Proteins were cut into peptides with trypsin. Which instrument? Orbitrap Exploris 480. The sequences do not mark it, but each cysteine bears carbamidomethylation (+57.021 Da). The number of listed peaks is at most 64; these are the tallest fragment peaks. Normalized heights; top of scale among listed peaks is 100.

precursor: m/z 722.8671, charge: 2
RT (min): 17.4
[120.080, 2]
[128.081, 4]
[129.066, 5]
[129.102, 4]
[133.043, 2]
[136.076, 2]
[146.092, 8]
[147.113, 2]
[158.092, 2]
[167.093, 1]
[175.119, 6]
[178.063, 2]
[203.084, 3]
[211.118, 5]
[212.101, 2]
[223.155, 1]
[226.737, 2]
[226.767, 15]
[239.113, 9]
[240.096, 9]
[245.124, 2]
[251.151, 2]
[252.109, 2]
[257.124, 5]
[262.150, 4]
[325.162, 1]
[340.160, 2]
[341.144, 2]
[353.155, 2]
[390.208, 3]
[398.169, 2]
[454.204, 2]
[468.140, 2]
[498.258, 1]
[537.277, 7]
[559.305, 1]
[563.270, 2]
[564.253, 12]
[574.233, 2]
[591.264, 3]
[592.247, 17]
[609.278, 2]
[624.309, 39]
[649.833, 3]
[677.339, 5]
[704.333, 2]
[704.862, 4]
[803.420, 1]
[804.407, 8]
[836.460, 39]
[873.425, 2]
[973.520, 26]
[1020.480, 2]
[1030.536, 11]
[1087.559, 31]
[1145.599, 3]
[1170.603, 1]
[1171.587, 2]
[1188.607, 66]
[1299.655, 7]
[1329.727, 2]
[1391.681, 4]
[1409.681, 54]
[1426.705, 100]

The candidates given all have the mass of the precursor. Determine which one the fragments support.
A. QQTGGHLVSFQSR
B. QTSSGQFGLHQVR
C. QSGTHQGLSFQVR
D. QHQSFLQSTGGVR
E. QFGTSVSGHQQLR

The answer is QQTGGHLVSFQSR, option A. Counting the matched b and y ions gives 12 for A, 1 for B, 1 for C, 1 for D and 1 for E.

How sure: 99%
Peaks accounted for:
120.080 → Imm-F
158.092 → y(1)-NH3
175.119 → y(1)
223.155 → internal HL-CO
239.113 → b(2)-H2O
240.096 → b(2)-NH3
245.124 → y(2)-NH3
251.151 → internal HL
252.109 → internal GGH
257.124 → b(2)
262.150 → y(2)
340.160 → b(3)-H2O
341.144 → b(3)-NH3
353.155 → internal TGGH
390.208 → y(3)
398.169 → b(4)-NH3
454.204 → b(5)-H2O
537.277 → y(4)
591.264 → b(6)-H2O
592.247 → b(6)-NH3
609.278 → b(6)
624.309 → y(5)
649.833 → y(12)-H2O^2
803.420 → b(8)-H2O
804.407 → b(8)-NH3
836.460 → y(7)
973.520 → y(8)
1030.536 → y(9)
1087.559 → y(10)
1170.603 → y(11)-H2O
1171.587 → y(11)-NH3
1188.607 → y(11)
1299.655 → y(12)-NH3